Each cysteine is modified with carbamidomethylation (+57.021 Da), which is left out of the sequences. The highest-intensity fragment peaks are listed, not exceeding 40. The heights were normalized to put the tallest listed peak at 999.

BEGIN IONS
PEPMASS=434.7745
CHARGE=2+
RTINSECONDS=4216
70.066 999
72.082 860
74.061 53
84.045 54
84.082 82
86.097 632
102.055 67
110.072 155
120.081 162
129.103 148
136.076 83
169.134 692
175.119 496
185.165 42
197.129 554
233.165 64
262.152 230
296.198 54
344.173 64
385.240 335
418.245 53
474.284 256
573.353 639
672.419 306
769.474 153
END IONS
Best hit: VPVVLWR
Posterior probability: 0.99
Mods: none
Elemental formula: C43H69N11O8
Theoretical neutral mass: 867.5331 Da
Precursor mass error: +1.6 ppm
Cleavages seen: 5 of 6
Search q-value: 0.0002
From protein: Cell division protein FtsQ (ftsQ, A1BAK9)
Position in protein: 173-179
Residues whose order the peaks leave open: L5-W6
Peak assignments: 70.066 immonium P | 72.082 immonium V | 86.097 immonium L/I | 169.134 a2 | 175.119 y1 | 197.129 b2 | 296.198 b3 | 344.173 y2-NH3 | 385.240 y6^2 | 474.284 y3 | 573.353 y4 | 672.419 y5 | 769.474 y6

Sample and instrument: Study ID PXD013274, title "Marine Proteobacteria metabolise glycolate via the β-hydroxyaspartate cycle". In terms of species, the sample is from Paracoccus denitrificans PD1222. Conditions of this sample: strain: PD1222; material: cells; time: mid-exponential phase; extract: SDS lysate, tryptic peptides (SP3). Proteolysis: trypsin. Mass spectrometer used: Q Exactive.